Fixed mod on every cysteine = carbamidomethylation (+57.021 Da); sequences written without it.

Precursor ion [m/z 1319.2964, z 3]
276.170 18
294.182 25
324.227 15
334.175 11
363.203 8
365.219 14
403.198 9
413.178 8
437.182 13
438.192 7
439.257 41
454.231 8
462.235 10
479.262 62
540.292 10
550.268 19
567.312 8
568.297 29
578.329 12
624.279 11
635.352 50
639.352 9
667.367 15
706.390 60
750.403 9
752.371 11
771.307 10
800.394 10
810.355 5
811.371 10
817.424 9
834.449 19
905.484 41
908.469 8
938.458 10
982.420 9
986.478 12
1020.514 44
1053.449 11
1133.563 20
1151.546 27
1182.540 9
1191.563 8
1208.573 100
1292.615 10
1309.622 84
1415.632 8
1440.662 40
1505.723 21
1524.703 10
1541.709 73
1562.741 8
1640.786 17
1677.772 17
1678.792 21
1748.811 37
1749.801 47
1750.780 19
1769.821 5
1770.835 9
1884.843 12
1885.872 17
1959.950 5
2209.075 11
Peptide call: GYISFKPNPEWWGDAPLLDEVTMTGMDAQAGVNAFK (99%)
Mods: none
Molecular formula: C180H263N43O54S2
Cleavages seen: 23 of 35
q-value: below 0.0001
Precursor neutral mass: 3954.867 Da
Annotated peaks:
276.170 18 y2-H2O
294.182 25 y2
324.227 15 int(PLL)
334.175 11 b3
363.203 8 int(SFK)
365.219 14 y3
403.198 9 b4-H2O
413.178 8 ?
437.182 13 ?
438.192 7 ?
439.257 41 int(PLLD)
454.231 8 ?
462.235 10 y4-NH3
479.262 62 y4
540.292 10 ?
550.268 19 b5-H2O
567.312 8 ?
568.297 29 int(PLLDE)
578.329 12 y5
624.279 11 int(PNPEW)
635.352 50 y6
639.352 9 ?
667.367 15 int(PLLDEV)
706.390 60 y7
750.403 9 ?
752.371 11 ?
771.307 10 int(PEWWGD)
800.394 10 ?
810.355 5 int(PNPEWW)
811.371 10 ?
817.424 9 y8-NH3
834.449 19 y8
905.484 41 y9
908.469 8 ?
938.458 10 ?
982.420 9 ?
986.478 12 ?
1020.514 44 y10
1053.449 11 ?
1133.563 20 b10
1151.546 27 y11
1182.540 9 ?
1191.563 8 ?
1208.573 100 y12
1292.615 10 ?
1309.622 84 y13
1415.632 8 ?
1440.662 40 y14
1505.723 21 b12
1524.703 10 ?
1541.709 73 y15
1562.741 8 b13
1640.786 17 y16
1677.772 17 b14
1678.792 21 ?
1748.811 37 b15
1749.801 47 b15 isotope
1750.780 19 ?
1769.821 5 y17
1770.835 9 y17 isotope
1884.843 12 y18
1885.872 17 ?
1959.950 5 ?
2209.075 11 ?

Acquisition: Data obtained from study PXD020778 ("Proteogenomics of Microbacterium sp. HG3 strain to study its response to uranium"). The sample was prepared from Microbacterium sp. Experimental condition: strain: HG3. The proteins underwent trypsin digestion. Measured on Q Exactive HF.